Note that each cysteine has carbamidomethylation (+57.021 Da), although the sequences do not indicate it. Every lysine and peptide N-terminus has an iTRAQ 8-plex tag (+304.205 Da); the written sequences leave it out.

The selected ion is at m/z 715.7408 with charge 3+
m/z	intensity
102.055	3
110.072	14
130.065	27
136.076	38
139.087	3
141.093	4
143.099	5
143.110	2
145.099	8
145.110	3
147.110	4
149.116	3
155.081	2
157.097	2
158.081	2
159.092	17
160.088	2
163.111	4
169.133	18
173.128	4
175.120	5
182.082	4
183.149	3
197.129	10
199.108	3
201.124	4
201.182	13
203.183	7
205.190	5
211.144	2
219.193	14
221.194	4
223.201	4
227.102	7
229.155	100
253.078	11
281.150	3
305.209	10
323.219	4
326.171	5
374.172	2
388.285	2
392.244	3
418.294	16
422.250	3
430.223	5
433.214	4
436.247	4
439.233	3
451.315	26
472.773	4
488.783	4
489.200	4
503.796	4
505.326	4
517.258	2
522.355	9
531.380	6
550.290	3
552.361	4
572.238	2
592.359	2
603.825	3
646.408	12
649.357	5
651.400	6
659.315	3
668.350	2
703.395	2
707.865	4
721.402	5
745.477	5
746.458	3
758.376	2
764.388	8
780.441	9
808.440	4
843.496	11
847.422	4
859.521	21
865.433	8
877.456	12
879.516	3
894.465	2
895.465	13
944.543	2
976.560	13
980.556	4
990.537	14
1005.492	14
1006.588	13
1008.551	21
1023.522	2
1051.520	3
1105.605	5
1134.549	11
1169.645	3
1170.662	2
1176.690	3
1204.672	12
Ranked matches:
1) IIDVNFYPVEEAK (0.99)
Elemental formula: C86[13C]14H157N21[15N]2O28 | Explained intensity: 26% | Order not shown by the fragments: none
Labelled peaks: imm Y (136.076); y1+ (451.315); b5+ (859.521); b1+ (418.294); y6+ (976.560); b6+ (1006.588); b3+ (646.408); y2+ (522.355); y4+ (780.441); b2+ (531.380); y3+ (651.400); b4+ (745.477); internal PVE (326.171); y6++ (488.783); y2-NH3+ (505.326); b7+ (1169.645); imm E (102.055); y5+ (879.516)

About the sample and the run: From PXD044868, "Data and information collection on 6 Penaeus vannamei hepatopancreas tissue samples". The sample is from Penaeus vannamei. The sample: material: hepatopancreas; treatment: white spot syndrome virus infection; time: 12 h post infection. Protein digestion was performed with trypsin. The instrument used was Q Exactive HF.